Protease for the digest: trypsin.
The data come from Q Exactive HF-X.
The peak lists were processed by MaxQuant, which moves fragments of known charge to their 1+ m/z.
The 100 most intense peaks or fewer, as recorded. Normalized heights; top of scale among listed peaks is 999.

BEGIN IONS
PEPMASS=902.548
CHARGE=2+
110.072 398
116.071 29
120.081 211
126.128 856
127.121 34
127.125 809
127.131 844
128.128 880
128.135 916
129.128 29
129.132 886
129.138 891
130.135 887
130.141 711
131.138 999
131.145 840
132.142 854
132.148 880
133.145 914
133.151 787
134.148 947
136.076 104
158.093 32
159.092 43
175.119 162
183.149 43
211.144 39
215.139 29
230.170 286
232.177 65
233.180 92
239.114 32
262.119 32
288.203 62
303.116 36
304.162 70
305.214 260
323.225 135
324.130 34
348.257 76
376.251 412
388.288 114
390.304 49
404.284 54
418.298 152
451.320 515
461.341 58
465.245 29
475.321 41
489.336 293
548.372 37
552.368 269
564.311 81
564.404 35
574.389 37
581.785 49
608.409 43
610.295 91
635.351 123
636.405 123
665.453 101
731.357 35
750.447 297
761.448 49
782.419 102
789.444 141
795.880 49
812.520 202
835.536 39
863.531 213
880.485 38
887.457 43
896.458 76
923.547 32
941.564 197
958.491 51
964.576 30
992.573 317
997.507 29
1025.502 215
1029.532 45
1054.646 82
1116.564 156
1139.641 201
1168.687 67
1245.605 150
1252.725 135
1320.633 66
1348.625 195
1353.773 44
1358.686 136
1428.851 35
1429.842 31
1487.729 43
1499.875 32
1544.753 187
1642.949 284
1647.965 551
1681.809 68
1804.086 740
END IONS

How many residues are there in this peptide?
10 residues.

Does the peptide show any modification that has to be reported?
Yes. Present: a TMTpro tag on the N-terminus and a TMTpro tag on K10.

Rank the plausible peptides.
(tmtpro)-AIFNIEFLTK(tmtpro) 0.99

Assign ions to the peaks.
120.08: F immonium
126.13: reporter
127.12: reporter
127.13: reporter
127.13: reporter
128.13: reporter
128.14: reporter
129.13: reporter
129.13: reporter
129.14: reporter
130.14: reporter
130.14: reporter
131.14: reporter
131.15: reporter
132.14: reporter
132.15: reporter
133.15: reporter
133.15: reporter
134.15: reporter
305.21: intact tag
348.26: a1
376.25: b1
451.32: y1
461.34: a2
489.34: b2
552.37: y2
608.41: a3
636.41: b3
665.45: y3
750.45: b4
812.52: y4
835.54: a5
863.53: b5
923.55: y5-18
941.56: y5
964.58: a6
992.57: b6
1054.65: y6
1139.64: b7
1168.69: y7
1252.73: b8
1353.77: b9
1428.85: y9
1804.09: prec